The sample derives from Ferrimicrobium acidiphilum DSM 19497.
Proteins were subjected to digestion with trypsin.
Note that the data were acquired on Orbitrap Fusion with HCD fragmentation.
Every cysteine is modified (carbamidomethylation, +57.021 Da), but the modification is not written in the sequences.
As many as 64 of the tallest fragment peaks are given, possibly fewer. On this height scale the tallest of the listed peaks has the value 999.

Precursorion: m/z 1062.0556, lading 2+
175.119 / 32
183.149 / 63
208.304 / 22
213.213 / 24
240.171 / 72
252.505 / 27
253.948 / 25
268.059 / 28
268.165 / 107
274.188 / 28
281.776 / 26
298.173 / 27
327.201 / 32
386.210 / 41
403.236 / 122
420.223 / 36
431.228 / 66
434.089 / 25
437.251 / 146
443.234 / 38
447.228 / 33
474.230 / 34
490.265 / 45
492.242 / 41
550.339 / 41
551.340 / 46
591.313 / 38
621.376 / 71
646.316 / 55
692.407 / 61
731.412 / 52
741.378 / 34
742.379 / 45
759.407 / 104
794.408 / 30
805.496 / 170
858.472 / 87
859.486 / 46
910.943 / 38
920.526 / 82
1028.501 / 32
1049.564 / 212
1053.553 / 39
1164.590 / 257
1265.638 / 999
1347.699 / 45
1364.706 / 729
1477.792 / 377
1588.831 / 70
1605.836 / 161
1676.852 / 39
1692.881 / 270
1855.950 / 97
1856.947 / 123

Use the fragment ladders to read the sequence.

The precursor at m/z 1062.0556 with charge 2+ has a neutral mass of 2122.097 Da.

Start at 19.018 (water plus a proton) and follow the y series from the C-terminus:
y1 175.119: +156.101 = R
y2 274.188: +99.069 = V
y3 437.251: +163.063 = Y
y4 550.339: +113.088 = L/I
y5 621.376: +71.037 = A
y6 692.407: +71.031 = A
y7 805.496: +113.089 = L/I
y8 920.526: +115.030 = D
y9 1049.564: +129.038 = E
y10 1164.590: +115.026 = D
y11 1265.638: +101.048 = T
y12 1364.706: +99.068 = V
y13 1477.792: +113.086 = L/I
y14 1605.836: +128.044 = Q
y15 1692.881: +87.045 = S
y16 1855.950: +163.069 = Y
Gap from the last y ion to MH+: 267.15 = a gap, not read here

b fragments, read from the N-terminus, starting with one proton (1.007):
b? 268.165: +267.158 = a gap, not read here
b? 431.228: +163.063 = Y
b? 646.316: +215.088 = a gap that fits N + T, or Q + S (order open)
b? 759.407: +113.091 = L/I
b? 858.472: +99.065 = V

So far the sequence reads (267.158 Da)YSQLVTDEDLAALYVR, with masses in place of the unread parts. L is written for L/I.

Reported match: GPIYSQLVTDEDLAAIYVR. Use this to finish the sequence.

GPI weighs 267.158, for the gap of 267.158.
Calculated mass 2122.095 Da; observed 2122.097 Da.

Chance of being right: 0.99
Ion assignments: 175.119 is y1 | 274.188 is y2 | 437.251 is y3 | 550.339 is y4 | 621.376 is y5 | 692.407 is y6 | 805.496 is y7 | 920.526 is y8 | 1049.564 is y9 | 1164.590 is y10 | 1265.638 is y11 | 1364.706 is y12 | 1477.792 is y13 | 1605.836 is y14 | 1692.881 is y15 | 1855.950 is y16 | 268.165 is b3 | 431.228 is b4 | 646.316 is b6 | 759.407 is b7 | 858.472 is b8 | 420.223 is y3-17 | 1347.699 is y12-17 | 1588.831 is y14-17 | 742.379 is b7-17 | 240.171 is a3 | 403.236 is a4 | 731.412 is a7 | 1053.553 is prec-17^2+ | 492.242 is int. IYSQ | 1856.947 is y16 isotope